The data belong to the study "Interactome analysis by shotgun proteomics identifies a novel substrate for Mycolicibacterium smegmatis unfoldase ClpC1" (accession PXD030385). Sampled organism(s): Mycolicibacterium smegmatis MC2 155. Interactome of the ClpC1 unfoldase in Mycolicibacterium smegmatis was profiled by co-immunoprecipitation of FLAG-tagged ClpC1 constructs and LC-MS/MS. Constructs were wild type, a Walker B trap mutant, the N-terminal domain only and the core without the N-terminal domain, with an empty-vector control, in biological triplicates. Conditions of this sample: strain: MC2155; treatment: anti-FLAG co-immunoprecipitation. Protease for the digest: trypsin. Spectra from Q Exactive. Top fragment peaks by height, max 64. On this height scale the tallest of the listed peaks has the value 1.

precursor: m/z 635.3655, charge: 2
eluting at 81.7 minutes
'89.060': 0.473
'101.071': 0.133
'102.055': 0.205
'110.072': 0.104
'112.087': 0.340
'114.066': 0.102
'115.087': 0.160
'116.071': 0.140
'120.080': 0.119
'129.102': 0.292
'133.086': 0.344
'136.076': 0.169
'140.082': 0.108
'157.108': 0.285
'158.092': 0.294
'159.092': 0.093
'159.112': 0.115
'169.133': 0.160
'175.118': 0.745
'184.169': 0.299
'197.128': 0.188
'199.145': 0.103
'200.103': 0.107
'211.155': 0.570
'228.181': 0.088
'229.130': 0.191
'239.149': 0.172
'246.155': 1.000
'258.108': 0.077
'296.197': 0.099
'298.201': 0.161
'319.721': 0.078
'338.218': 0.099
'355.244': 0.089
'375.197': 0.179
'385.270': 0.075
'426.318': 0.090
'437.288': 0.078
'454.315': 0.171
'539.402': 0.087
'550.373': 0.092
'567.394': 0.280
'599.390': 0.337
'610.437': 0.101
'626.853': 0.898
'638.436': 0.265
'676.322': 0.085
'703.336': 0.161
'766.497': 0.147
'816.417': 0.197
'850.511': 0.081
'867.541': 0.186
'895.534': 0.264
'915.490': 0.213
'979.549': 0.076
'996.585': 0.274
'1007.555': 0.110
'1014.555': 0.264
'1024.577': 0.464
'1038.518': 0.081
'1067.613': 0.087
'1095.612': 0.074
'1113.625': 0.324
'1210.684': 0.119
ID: RVVVLAQEEAR (prob. 0.99)
Modifications: none; Theoretical neutral mass: 1268.7201 Da; Matched intensity: 66%; Bonds covered: 10 of 10; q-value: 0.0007; Organism: Mycolicibacterium smegmatis; Observed mass: 1268.716 Da
Fragment assignments:
immonium Q: 101.071
immonium E: 102.055
immonium R-NH3: 112.087
y1-H2O: 157.108
y1-NH3: 158.092
y1: 175.118
int(VV): 199.145
int(AQ): 200.103
a2: 228.181
y2-NH3: 229.130
b2-NH3: 239.149
y2: 246.155
int(QE): 258.108
b6++: 319.721
b3-NH3: 338.218
b3: 355.244
y3: 375.197
a4: 426.318
b4-NH3: 437.288
b4: 454.315
a5: 539.402
b5-NH3: 550.373
b5: 567.394
a6: 610.437
precursor-NH3++: 626.853
b6: 638.436
y6: 703.336
b7: 766.497
y7: 816.417
a8: 867.541
b8: 895.534
y8: 915.490
a9: 996.585
b9-NH3: 1007.555
y9: 1014.555
b9: 1024.577
a10: 1067.613
b10: 1095.612
y10: 1113.625